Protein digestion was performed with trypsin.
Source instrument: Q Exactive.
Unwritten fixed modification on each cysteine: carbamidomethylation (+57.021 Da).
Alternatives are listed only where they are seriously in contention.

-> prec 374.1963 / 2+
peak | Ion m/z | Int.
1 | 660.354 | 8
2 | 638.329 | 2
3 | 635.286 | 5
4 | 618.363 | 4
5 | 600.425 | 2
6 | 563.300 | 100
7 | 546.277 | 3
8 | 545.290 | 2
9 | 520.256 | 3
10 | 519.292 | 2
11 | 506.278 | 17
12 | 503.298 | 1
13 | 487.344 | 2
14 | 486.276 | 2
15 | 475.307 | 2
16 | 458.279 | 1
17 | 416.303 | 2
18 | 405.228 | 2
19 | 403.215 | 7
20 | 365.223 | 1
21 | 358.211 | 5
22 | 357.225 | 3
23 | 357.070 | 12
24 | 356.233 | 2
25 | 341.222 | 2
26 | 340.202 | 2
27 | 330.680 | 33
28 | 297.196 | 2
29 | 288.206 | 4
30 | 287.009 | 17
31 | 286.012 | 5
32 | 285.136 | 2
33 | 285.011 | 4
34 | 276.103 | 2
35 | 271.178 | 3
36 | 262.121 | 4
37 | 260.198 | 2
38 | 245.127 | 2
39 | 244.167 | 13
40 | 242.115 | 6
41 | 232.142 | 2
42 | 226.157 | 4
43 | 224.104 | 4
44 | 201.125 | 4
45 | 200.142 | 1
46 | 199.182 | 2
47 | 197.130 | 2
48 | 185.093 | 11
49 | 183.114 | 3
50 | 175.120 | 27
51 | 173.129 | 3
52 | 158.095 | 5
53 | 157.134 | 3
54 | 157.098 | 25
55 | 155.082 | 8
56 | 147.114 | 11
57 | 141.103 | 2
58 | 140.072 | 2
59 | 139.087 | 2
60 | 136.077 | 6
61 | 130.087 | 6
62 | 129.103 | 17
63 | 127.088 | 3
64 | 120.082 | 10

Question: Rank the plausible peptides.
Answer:
#1 SPGMSLR, 98%

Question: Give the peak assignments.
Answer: 563.300 is y5; 330.680 is y6^2+; 175.120 is y1; 157.098 is a2; 506.278 is y4; 185.093 is b2; 155.082 is internal PG; 660.354 is y6; 242.115 is b3; 158.095 is y1-NH3; 358.211 is y3-NH3; 201.125 is internal SL; 288.206 is y2; 224.104 is b3-H2O; 546.277 is y5-NH3; 173.129 is internal SL-CO; 357.225 is y3-H2O; 271.178 is y2-NH3; 127.088 is internal PG-CO; 183.114 is internal SL-H2O; 276.103 is internal GMS; 245.127 is y4-NH3^2+; 545.290 is y5-H2O

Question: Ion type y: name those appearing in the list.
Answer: y1, y2, y4, y5 and y6.